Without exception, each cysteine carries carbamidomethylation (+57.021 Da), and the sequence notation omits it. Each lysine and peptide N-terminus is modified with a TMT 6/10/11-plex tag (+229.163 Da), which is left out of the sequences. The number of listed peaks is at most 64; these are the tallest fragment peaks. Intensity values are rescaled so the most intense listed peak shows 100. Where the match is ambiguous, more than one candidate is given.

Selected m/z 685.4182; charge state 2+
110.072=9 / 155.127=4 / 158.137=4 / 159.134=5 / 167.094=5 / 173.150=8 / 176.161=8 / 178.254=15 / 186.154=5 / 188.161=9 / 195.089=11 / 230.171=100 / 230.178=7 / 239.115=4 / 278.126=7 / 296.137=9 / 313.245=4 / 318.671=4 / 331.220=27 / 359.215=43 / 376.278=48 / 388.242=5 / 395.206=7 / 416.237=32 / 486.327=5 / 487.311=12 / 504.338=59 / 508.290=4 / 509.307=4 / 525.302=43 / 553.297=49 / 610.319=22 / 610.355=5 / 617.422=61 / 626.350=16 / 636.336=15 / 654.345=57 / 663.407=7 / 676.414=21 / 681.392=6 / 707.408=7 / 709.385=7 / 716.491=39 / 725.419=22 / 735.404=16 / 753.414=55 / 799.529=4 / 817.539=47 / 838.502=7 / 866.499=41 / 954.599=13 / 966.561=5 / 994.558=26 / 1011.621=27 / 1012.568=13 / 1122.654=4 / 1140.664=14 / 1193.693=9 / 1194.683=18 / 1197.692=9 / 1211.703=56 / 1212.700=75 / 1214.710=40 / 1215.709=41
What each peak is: 376.278 = y1+ +K, 504.338 = y2+ +Q, 617.422 = y3+ +I, 716.491 = y4+ +V, 817.539 = y5+ +T, 954.599 = y6+ +H, 1011.621 = y7+ +G, 359.215 = b1+ +E, 416.237 = b2+ +G, 553.297 = b3+ +H, 654.345 = b4+ +T, 753.414 = b5+ +V, 866.499 = b6+ +I, 994.558 = b7+ +Q, 486.327 = y2-H2O+, 487.311 = y2-NH3+, 799.529 = y5-H2O+, 636.336 = b4-H2O+, 318.671 = b4-H2O++, 735.404 = b5-H2O+, 331.220 = a1+, 388.242 = a2+, 525.302 = a3+, 626.350 = a4+, 725.419 = a5+, 838.502 = a6+, 966.561 = a7+, 676.414 = parent-H2O++, 167.094 = int GH-CO, 195.089 = int GH, 239.115 = int HT, 278.126 = int GHT-H2O, 296.137 = int GHT, 395.206 = int GHTV, 110.072 = imm H, 230.171 = whole tag
Best hit: EGHTVIQK (high)
Mods: only the fixed ones
Elemental formula: C55[13C]8H106N14[15N]2O17
Matched intensity: 70%
Backbone bonds with an ion: 7 of 7
Protein: Methylated DNA-protein cysteine methyltransferase (Dhaf_2320, B8FTB7)
Residues: 129-136
Measured neutral mass: 1368.822 Da
Residues the ladder does not order: none

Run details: The sample derives from Desulfitobacterium hafniense DCB-2. Sample conditions: strain: DCB-2; material: cells; extract: OFF-Gel peptide fraction; fraction: 09. Proteolytic enzyme: trypsin. Setup: Orbitrap Fusion Lumos, HCD.